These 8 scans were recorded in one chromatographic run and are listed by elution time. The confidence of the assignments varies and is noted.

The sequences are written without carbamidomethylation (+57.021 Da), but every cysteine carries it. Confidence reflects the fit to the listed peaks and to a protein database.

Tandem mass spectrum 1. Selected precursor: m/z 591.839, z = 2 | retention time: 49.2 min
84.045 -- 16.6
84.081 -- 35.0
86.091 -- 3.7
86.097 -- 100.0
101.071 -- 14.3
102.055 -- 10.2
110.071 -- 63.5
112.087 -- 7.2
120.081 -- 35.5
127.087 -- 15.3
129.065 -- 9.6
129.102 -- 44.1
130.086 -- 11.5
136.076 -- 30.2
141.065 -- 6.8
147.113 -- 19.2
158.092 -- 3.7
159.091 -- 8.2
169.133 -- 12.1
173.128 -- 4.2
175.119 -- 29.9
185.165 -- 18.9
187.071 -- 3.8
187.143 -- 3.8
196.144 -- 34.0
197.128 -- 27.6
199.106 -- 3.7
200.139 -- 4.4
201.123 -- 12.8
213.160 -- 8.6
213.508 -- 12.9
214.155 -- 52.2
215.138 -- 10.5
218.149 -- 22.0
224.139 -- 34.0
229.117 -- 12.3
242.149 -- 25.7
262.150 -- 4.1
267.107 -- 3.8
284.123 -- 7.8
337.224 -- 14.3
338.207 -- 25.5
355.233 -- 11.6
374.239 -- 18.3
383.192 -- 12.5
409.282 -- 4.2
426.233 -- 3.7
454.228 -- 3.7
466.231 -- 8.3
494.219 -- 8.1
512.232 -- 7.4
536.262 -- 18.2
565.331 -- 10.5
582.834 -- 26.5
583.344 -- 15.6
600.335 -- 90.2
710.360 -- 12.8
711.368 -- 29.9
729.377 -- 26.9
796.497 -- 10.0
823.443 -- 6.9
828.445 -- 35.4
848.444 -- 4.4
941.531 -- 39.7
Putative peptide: QLLVEPEGVAK (confidence 0.99)
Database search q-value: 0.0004 | Measured neutral mass: 1181.663 Da | Order not fixed by the main ion series: Q1-L2, P6-E7, G8-V9
Peak annotations:
- immonium E-H2O, 84.045
- immonium K-NH3, 84.081
- immonium L/I, 86.097
- a1, 101.071
- immonium E, 102.055
- y1-H2O, 129.102
- y1-NH3, 130.086
- y1, 147.113
- int LV-CO, 185.165
- int EG, 187.071
- y2-H2O, 200.139
- y2-NH3, 201.123
- int LV, 213.160
- a2, 214.155
- y2, 218.149
- b2-H2O, 224.139
- int VE, 229.117
- b2, 242.149
- int PEG, 284.123
- b3-H2O, 337.224
- b3-NH3, 338.207
- b3, 355.233
- y4, 374.239
- int PEGV, 383.192
- int PEGVA, 454.228
- b5-H2O, 565.331
- precursor-H2O++, 582.834
- b5, 583.344
- y6, 600.335
- y7-H2O, 711.368
- y7, 729.377
- y8, 828.445
- b8-H2O, 848.444
- y9, 941.531

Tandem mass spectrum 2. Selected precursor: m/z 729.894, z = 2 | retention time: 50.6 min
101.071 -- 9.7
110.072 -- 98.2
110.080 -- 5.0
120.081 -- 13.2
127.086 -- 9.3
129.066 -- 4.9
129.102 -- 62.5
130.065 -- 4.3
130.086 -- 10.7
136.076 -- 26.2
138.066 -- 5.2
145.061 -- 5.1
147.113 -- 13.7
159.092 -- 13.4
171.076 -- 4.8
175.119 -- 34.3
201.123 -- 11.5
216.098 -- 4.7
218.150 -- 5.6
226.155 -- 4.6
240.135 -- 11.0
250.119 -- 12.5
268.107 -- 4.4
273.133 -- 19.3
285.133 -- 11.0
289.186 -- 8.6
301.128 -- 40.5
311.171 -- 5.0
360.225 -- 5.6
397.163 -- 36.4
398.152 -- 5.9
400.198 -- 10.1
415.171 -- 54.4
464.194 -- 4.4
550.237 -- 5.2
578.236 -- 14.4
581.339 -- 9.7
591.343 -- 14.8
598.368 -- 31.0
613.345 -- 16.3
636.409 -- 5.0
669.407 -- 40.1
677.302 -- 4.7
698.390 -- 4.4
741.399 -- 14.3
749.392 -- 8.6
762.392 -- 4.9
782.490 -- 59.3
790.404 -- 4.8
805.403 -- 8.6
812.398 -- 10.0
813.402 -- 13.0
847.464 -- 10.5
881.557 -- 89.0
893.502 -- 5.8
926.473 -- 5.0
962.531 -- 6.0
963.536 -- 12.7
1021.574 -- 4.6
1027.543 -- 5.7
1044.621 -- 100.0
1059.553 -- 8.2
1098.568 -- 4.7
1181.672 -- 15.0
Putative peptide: NYHYVIAPNVIR (confidence 0.99)
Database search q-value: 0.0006 | Measured neutral mass: 1457.773 Da | Order not fixed by the main ion series: N1-Y2, P8-I11
Peak annotations:
- immonium H, 110.072
- immonium Y, 136.076
- y1, 175.119
- a2, 250.119
- int YH-CO, 273.133
- int YH, 301.128
- int PNV, 311.171
- b3-H2O, 397.163
- int HYV, 400.198
- b3, 415.171
- int YHY, 464.194
- a4, 550.237
- b4, 578.236
- y5-NH3, 581.339
- y10++, 591.343
- y5, 598.368
- y6, 669.407
- b5, 677.302
- y7, 782.490
- y8, 881.557
- y9, 1044.621
- y10, 1181.672

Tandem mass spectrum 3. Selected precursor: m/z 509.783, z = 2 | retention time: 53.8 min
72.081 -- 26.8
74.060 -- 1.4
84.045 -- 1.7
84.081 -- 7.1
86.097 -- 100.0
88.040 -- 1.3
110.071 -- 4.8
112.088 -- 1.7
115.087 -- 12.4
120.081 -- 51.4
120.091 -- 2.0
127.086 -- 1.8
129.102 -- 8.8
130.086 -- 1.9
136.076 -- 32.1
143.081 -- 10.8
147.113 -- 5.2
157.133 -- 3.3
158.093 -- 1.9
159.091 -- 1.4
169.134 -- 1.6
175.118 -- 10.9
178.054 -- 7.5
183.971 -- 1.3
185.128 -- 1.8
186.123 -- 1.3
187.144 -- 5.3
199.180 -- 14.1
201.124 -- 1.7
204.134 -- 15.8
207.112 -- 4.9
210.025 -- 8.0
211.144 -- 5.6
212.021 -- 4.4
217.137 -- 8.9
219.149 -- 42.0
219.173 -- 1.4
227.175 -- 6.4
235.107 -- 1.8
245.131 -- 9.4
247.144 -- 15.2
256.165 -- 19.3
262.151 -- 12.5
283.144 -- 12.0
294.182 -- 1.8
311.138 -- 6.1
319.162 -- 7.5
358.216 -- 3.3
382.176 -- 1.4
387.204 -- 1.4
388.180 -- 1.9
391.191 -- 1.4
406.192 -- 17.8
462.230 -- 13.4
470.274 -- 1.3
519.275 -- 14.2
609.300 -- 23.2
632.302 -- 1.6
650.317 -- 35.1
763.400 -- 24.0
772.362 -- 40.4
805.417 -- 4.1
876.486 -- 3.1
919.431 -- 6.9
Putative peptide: AAIIMLSDGK (confidence 0.99)
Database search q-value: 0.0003 | Organism: Dreissena polymorpha | Measured neutral mass: 1017.551 Da | Order not fixed by the main ion series: none
Peak annotations:
- immonium K-NH3, 84.081
- immonium L/I, 86.097
- immonium D, 88.040
- a2, 115.087
- y1-H2O, 129.102
- y1-NH3, 130.086
- b2, 143.081
- y1, 147.113
- y2-H2O, 186.123
- y2, 204.134
- b3, 256.165
- y3, 319.162
- int IIM, 358.216
- y4-H2O, 388.180
- y4, 406.192
- y5, 519.275
- y6-H2O, 632.302
- y6, 650.317
- y7, 763.400
- y8, 876.486

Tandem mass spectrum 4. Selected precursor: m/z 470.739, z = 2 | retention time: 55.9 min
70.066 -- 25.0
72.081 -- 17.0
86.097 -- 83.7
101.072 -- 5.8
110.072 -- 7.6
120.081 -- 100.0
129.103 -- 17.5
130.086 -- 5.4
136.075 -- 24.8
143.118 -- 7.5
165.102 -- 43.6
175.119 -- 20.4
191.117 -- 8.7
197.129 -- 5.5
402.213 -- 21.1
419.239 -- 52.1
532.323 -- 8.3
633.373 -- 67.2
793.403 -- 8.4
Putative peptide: FCTIPFR (confidence 0.99)
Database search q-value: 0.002 | Organism: Dreissena polymorpha | Measured neutral mass: 939.463 Da | Order not fixed by the main ion series: P5-F6
Peak annotations:
- immonium P, 70.066
- immonium L/I, 86.097
- immonium F, 120.081
- y1, 175.119
- y3-NH3, 402.213
- y3, 419.239
- y4, 532.323
- y5, 633.373
- y6, 793.403

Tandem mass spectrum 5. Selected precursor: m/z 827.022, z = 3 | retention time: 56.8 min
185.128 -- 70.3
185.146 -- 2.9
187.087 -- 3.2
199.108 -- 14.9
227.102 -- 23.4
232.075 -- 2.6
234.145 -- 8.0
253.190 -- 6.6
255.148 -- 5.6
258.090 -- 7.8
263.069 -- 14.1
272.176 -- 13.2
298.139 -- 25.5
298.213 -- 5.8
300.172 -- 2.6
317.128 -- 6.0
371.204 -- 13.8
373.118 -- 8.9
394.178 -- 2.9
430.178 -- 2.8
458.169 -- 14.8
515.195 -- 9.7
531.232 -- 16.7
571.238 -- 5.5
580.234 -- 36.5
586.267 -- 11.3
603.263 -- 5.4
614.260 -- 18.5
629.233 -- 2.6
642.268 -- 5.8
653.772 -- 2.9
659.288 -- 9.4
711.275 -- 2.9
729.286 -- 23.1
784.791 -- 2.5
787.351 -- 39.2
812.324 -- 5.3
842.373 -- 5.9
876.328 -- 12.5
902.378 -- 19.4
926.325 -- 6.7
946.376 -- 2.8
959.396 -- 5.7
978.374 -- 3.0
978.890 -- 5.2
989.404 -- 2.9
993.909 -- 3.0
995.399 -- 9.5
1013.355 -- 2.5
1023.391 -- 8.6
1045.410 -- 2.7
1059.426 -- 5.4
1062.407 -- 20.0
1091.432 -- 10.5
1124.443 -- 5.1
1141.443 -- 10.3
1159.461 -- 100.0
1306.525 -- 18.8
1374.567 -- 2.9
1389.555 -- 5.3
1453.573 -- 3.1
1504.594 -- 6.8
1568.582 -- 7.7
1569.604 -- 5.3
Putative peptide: ALLPEACGVDM(+15.99)FPCDGAQCHSK (confidence 0.99)
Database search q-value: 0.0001 | Measured neutral mass: 2478.044 Da | Order not fixed by the main ion series: A1-L2, P4-E5, A6-V9, G16-A17, S21-K22
Peak annotations:
- b2, 185.128
- int PE-CO, 199.108
- int PE, 227.102
- int AC, 232.075
- y2, 234.145
- int PC, 258.090
- int DM(+15.99), 263.069
- int PEA, 298.139
- b3, 298.213
- int CGV, 317.128
- y3, 371.204
- int PCD, 373.118
- y7++, 394.178
- int PEAC, 458.169
- int PEACG, 515.195
- y4, 531.232
- y10++, 580.234
- int PEACGV, 614.260
- int PCDGAQ, 629.233
- y5-NH3, 642.268
- y11++, 653.772
- y5, 659.288
- y13++, 784.791
- y7, 787.351
- y8, 902.378
- y17-CH4SO++, 946.376
- y17++, 978.374
- y19-CH4SO++, 1059.426
- y9, 1062.407
- y19++, 1091.432
- y10-H2O, 1141.443
- y10, 1159.461
- y11, 1306.525
- y12, 1453.573
- y13-CH4SO, 1504.594
- y13, 1568.582

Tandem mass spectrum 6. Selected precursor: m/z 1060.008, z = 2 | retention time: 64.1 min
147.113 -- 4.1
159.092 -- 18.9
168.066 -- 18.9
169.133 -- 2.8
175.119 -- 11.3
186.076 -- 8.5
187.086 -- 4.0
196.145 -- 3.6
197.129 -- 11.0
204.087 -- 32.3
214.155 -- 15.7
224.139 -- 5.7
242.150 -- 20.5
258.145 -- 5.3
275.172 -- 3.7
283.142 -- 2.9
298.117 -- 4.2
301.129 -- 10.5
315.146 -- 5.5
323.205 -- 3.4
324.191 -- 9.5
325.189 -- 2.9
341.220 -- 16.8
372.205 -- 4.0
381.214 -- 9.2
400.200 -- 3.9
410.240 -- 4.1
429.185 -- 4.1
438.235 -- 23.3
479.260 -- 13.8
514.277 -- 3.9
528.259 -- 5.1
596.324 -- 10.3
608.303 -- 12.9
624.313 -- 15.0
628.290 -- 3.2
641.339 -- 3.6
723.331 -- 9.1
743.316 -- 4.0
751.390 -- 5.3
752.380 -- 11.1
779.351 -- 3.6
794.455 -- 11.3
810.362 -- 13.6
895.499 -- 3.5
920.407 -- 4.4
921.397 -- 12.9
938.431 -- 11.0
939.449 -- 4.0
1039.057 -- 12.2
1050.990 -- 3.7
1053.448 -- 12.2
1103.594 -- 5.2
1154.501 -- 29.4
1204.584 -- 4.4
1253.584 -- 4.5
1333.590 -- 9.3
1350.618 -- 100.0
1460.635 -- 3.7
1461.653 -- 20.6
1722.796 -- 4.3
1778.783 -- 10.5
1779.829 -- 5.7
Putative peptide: QLVGGWQPVTDQSDEGFQK (confidence 0.99)
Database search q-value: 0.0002 | Organism: Dreissena polymorpha | Measured neutral mass: 2118.001 Da | Order not fixed by the main ion series: Q1-L2, G4-W6, G16-F17
Peak annotations:
- y1, 147.113
- immonium W, 159.092
- int PV-CO, 169.133
- int PV, 197.129
- a2, 214.155
- b2-H2O, 224.139
- b2, 242.150
- y2-NH3, 258.145
- y2, 275.172
- int GGW, 301.129
- int WQ, 315.146
- b3-H2O, 323.205
- b3-NH3, 324.191
- int QPV, 325.189
- b3, 341.220
- b4-NH3, 381.214
- int VGGW, 400.200
- int GGWQ, 429.185
- b5-NH3, 438.235
- y4, 479.260
- y5, 608.303
- b6-NH3, 624.313
- int PVTDQS, 628.290
- b6, 641.339
- y6, 723.331
- b7-H2O, 751.390
- b7-NH3, 752.380
- y7, 810.362
- y8-H2O, 920.407
- y8-NH3, 921.397
- y8, 938.431
- y17++, 939.449
- precursor-H2O++, 1050.990
- y9, 1053.448
- y10, 1154.501
- y11, 1253.584
- y12-NH3, 1333.590
- y12, 1350.618
- y13-NH3, 1461.653
- y16, 1778.783

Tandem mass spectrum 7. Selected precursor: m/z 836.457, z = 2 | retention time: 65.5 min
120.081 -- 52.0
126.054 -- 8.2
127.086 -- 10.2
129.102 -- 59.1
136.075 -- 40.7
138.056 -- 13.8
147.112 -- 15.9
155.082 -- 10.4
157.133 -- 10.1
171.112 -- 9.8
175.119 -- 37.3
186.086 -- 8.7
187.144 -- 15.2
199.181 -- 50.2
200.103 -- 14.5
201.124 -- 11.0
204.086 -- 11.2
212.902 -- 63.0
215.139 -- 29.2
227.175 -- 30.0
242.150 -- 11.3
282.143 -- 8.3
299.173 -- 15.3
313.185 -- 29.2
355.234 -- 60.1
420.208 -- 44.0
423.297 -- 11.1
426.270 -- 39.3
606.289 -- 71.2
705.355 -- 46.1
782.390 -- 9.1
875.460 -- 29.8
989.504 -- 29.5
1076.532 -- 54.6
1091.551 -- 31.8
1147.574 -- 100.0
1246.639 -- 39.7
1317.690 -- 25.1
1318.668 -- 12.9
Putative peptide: LLQAVASNGIVWSGEK (confidence 0.99)
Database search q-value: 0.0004 | Measured neutral mass: 1670.899 Da | Order not fixed by the main ion series: G9-I10, S13-E15
Peak annotations:
- y1-H2O, 129.102
- y1, 147.112
- int AV, 171.112
- a2, 199.181
- int QA, 200.103
- b2, 227.175
- int LQ, 242.150
- int QAV, 299.173
- int LQA, 313.185
- b3, 355.234
- y4, 420.208
- b4, 426.270
- y5, 606.289
- y6, 705.355
- y8, 875.460
- y9, 989.504
- y10, 1076.532
- y11, 1147.574
- y12, 1246.639

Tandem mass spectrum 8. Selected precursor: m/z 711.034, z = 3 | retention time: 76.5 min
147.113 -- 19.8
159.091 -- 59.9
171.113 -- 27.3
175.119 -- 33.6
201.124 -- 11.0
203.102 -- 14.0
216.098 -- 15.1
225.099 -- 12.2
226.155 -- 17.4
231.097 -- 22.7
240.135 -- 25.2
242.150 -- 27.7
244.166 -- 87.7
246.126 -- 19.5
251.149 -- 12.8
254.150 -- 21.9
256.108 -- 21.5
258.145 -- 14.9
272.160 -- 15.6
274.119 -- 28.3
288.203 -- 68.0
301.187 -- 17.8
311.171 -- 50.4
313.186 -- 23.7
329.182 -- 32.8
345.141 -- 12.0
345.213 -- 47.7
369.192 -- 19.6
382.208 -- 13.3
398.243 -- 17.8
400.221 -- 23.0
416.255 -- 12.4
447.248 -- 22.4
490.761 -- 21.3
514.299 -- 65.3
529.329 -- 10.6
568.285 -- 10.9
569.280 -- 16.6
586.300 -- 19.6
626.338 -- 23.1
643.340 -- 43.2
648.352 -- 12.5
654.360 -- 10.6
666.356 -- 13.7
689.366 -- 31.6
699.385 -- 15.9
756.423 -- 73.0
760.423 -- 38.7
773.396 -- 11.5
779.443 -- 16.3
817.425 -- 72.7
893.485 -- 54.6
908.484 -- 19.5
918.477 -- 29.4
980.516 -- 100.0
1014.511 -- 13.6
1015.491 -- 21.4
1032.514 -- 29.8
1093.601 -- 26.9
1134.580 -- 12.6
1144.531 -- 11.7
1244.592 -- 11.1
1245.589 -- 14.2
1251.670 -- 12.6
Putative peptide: WSIQAIGITENTGACIATPK (confidence 0.50); or WSLQAIGITENTGACIATPK (confidence 0.50)
These differ only by I and L, which have the same mass.
Measured neutral mass: 2130.080 Da
Peak annotations (first sequence):
- y1, 147.113
- immonium W, 159.091
- y2-H2O, 226.155
- int AIG, 242.150
- y2, 244.166
- a2, 246.126
- int GIT-H2O, 254.150
- b2-H2O, 256.108
- int GIT, 272.160
- b2, 274.119
- int SIQ-H2O, 311.171
- int IQA, 313.186
- int SIQ, 329.182
- int TEN, 345.141
- y3, 345.213
- b3-H2O, 369.192
- y4-H2O, 398.243
- int SIQA, 400.221
- y4, 416.255
- y5, 529.329
- b5-H2O, 568.285
- b5, 586.300
- y6, 689.366
- b6, 699.385
- y15++, 773.396
- y8, 817.425
- y9, 918.477
- y10-H2O, 1014.511
- y10-NH3, 1015.491
- y10, 1032.514
- y11-NH3, 1144.531
- y12-H2O, 1244.592
- y12-NH3, 1245.589

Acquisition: Sample: Dreissena polymorpha. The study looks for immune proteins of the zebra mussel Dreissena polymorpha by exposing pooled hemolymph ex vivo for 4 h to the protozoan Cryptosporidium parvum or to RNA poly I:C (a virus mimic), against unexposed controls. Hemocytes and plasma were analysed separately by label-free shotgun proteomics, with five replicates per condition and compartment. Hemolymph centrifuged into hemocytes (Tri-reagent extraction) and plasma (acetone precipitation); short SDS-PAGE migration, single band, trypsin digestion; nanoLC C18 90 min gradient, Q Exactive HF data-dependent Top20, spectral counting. The proteins were cleaved with trypsin. The measurements were made on Q Exactive HF.